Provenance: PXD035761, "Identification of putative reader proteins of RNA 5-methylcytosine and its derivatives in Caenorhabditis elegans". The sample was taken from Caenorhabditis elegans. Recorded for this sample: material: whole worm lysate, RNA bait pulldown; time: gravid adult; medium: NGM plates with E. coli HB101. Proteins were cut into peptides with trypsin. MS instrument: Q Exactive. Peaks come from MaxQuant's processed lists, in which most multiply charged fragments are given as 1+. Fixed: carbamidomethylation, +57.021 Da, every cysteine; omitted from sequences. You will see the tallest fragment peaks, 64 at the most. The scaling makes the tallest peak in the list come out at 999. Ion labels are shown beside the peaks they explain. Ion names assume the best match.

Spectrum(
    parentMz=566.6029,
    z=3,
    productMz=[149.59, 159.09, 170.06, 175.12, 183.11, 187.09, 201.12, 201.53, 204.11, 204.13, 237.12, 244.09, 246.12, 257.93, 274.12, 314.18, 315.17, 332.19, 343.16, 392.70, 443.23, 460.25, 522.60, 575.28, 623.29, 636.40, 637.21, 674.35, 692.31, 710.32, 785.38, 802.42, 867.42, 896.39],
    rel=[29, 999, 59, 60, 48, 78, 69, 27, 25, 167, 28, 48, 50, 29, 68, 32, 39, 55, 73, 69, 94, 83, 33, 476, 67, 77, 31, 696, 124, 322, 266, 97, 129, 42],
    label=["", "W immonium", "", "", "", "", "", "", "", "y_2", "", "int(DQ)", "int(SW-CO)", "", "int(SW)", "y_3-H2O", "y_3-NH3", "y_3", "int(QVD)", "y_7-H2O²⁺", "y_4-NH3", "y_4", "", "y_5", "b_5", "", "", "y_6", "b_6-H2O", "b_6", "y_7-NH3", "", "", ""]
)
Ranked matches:
#1 KTDFMSWQVDQQGK - near certain
PTMs: none | Molecular formula: C74H112N20O24S | Explained intensity: 81% | From protein: U3 small nucleolar ribonucleoprotein protein imp3 (C48B6.2, O01513) | Location: 15-28 | Species: Caenorhabditis elegans | Measured neutral mass: 1696.787 Da